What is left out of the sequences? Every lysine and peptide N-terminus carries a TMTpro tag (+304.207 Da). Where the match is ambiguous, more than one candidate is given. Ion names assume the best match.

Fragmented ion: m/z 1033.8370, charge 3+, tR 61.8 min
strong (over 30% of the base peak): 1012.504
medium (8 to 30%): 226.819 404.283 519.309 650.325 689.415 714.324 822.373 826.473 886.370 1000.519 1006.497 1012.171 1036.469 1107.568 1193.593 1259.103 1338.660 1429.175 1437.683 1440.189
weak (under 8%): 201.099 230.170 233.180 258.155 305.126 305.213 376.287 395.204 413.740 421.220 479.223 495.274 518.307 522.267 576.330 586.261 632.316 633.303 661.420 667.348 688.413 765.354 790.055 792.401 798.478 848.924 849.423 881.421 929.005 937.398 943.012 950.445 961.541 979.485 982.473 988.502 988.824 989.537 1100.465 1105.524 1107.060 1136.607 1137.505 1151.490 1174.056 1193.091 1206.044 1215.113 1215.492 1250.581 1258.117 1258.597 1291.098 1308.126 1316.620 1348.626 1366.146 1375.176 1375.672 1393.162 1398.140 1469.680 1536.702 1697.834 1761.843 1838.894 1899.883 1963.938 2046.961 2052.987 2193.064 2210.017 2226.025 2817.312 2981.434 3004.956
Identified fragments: 586.261 y(4)+, 714.324 y(5)+ +Q, 886.370 y(7)+ +GD, 1100.465 y(9)+ +VD, 1215.492 y(10)+ +D, 1761.843 y(12)+ +NK, 881.421 y(12)++, 1206.044 y(17)++, 1291.098 y(19)++ +GL, 404.283 b(1)+ +V, 519.309 b(2)+ +D, 576.330 b(3)+ +G, 689.415 b(4)+ +L, 826.473 b(5)+ +H, 413.740 b(5)++, 989.537 b(6)+ +Y, 495.274 b(6)++, 1136.607 b(7)+ +F, 1338.660 b(9)+ +SD, 943.012 b(11)++ +NK, 1000.519 b(12)++ +D, 1107.568 b(14)++ +VD, 1193.593 b(16)++ +GD, 258.155 y(2)-CH4SO+, 305.126 y(2)-NH3+, 421.220 y(3)-CH4SO+, 522.267 y(4)-CH4SO+, 650.325 y(5)-CH4SO+, 765.354 y(6)-CH4SO+, 822.373 y(7)-CH4SO+, 937.398 y(8)-CH4SO+, 1036.469 y(9)-CH4SO+, 1151.490 y(10)-CH4SO+, 1697.834 y(12)-CH4SO+, 849.423 y(12)-CH4SO++, 2046.961 y(15)-CH4SO+, 2210.017 y(16)-CH4SO+, 1259.103 y(19)-CH4SO++, 376.287 a(1)+, 661.420 a(4)+, 798.478 a(5)+, 961.541 a(6)+, 1012.504 p-CH4SO+++, 305.213 intact tag
ID: VDGLHYFSDNKDVDGDQTYM[+15.9949]R, confident
PTMs: oxidation on M20
Formula: C122[13C]14H205N31[15N]4O45S
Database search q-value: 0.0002
Precursor neutral mass: 3098.489 Da
Residues whose order the peaks leave open: S8-D9, N10-K11, V13-D14, G15-D16, T18-R21

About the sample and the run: Digestion was done with trypsin. The mass spectrometer used for acquisition was Orbitrap Fusion Lumos.